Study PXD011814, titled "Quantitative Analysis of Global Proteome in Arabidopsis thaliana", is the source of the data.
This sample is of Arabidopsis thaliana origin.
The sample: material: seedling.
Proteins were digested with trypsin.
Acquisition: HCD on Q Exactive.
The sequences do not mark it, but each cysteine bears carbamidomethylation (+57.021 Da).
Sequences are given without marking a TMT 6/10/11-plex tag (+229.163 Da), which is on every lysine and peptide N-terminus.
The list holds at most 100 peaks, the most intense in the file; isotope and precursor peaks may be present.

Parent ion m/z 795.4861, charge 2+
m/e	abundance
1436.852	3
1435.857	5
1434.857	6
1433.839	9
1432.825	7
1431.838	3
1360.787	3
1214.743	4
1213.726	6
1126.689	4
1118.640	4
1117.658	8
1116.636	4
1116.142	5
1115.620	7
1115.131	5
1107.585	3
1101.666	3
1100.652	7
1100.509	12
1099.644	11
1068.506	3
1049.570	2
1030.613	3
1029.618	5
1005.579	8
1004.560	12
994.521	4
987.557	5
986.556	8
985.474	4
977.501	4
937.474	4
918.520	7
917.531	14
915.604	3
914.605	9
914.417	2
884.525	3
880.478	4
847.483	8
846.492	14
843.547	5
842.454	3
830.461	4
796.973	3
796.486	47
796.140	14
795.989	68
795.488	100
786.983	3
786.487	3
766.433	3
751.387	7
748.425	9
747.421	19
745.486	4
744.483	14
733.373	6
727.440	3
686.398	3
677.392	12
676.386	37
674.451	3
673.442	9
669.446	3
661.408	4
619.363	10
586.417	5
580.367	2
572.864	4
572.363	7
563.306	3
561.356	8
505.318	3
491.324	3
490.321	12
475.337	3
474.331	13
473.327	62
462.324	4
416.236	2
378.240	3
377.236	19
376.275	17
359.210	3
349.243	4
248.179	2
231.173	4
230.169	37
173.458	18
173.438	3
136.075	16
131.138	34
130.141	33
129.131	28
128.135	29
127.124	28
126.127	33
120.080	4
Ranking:
- FIADAVASLPK: 0.99
Elemental formula: C69[13C]8H126N14[15N]2O19
Calculated mass: 1588.9594 Da
Precursor mass error: -1.1 ppm
Annotation: 120.080: imm. F | 126.127: reporter ion | 127.124: reporter ion | 128.135: reporter ion | 129.131: reporter ion | 130.141: reporter ion | 131.138: reporter ion | 230.169: intact tag | 231.173: intact tag M+1 | 349.243: a1 | 376.275: y1 | 377.236: b1 | 378.240: b1 M+1 | 462.324: a2 | 473.327: y2 | 474.331: y2 M+1 | 475.337: y2 M+2 | 490.321: b2 | 491.324: b2 M+1 | 561.356: b3 | 586.417: y3 | 673.442: y4 | 674.451: y4 M+1 | 676.386: b4 | 677.392: b4 M+1 | 727.440: y5-NH3 | 744.483: y5 | 745.486: y5 M+1 | 747.421: b5 | 748.425: b5 M+1 | 786.487: precursor-H2O^2+ | 786.983: precursor-H2O^2+ M+1 | 795.488: precursor^2+ | 795.989: precursor^2+ M+1 | 796.486: precursor^2+ M+2 | 843.547: y6 | 846.492: b6 | 917.531: b7 | 986.556: b8-H2O | 987.557: b8-H2O M+1 | 1004.560: b8 | 1029.618: y8 | 1030.613: y8 M+1 | 1099.644: b9-H2O | 1100.652: b9-H2O M+1 | 1117.658: b9 | 1213.726: y10